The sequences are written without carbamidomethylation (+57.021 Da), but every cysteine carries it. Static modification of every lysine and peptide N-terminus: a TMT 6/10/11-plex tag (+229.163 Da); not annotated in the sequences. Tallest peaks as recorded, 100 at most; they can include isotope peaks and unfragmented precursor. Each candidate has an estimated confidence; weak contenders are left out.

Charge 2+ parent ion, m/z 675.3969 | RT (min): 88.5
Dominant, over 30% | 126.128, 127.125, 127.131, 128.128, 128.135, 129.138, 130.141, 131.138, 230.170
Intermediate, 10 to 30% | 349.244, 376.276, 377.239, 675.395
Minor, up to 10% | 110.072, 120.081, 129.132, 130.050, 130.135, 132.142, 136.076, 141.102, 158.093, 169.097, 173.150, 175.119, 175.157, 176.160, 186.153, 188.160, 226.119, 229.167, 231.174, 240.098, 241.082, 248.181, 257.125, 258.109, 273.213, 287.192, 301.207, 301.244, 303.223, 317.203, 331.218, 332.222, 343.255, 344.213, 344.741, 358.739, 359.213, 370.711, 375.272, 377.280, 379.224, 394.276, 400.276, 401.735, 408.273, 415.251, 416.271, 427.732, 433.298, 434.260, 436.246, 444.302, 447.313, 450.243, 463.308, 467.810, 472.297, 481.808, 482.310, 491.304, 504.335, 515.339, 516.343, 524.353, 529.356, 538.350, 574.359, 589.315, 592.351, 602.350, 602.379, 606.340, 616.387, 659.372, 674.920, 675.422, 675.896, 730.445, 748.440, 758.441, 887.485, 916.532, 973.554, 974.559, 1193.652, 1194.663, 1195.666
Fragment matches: y1 at 376.276, y2 at 463.308, y3 at 592.351, y5 at 748.440, y7 at 916.532, y8 at 973.554, b1 at 377.239, b2 at 434.260, b4 at 602.350, b5 at 659.372, b6 at 758.441, b7 at 887.485, a1 at 349.244, a4 at 574.359, a6 at 730.445, precursor++ at 675.395, int. GPA at 226.119, F immonium at 120.081, tag ion at 230.170, tag reporter at 126.128, tag reporter at 127.125, tag reporter at 127.131, tag reporter at 128.128, tag reporter at 128.135, tag reporter at 129.132, tag reporter at 129.138, tag reporter at 130.135, tag reporter at 130.141, tag reporter at 131.138, tag reporter 13C at 132.142, tag ion 13C at 231.174, y1 13C at 377.280, precursor++ 13C at 675.896, y8 13C at 974.559
Possible identities:
1. FGPAGVESK	99%
Mods: only the fixed ones; Molecular formula: C56[13C]8H102N12[15N]2O17; Backbone bonds with an ion: 7 of 8; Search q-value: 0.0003; Observed mass: 1348.779 Da; Order not fixed by the main ion series: P3-A4

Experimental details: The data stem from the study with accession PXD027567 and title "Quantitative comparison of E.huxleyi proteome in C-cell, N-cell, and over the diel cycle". Sample: Emiliania huxleyi. Proteolysis was carried out with trypsin. The mass spectrometer used was Q Exactive HF, with HCD as the fragmentation method.